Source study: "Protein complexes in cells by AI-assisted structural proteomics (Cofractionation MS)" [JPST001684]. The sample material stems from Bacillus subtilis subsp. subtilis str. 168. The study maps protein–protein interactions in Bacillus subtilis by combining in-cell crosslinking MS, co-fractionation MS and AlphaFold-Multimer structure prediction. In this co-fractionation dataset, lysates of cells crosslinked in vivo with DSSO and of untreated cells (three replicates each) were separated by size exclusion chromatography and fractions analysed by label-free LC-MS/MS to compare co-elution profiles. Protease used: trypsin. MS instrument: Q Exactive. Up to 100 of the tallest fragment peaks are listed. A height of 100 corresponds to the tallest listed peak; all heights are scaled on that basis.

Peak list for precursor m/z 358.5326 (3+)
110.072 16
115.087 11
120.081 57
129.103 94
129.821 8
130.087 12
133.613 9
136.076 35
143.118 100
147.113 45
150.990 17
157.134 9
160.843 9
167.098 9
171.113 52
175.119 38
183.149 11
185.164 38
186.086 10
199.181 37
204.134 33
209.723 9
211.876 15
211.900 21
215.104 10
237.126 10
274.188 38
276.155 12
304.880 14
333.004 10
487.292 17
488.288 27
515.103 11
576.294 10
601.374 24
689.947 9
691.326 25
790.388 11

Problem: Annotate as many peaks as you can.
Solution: 129.103 y1-H2O+, 130.087 y1-NH3+, 143.118 a2+, 147.113 y1+, 171.113 b2+, 204.134 y2+, 576.294 y5+, 691.326 y6+, 790.388 y7+

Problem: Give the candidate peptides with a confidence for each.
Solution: LGLVDEKDGK, 0.99

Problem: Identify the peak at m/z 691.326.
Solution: Ion: y6+. m/z: 691.326. Corresponds to the last 6 residues (DEKDGK), charge 1+.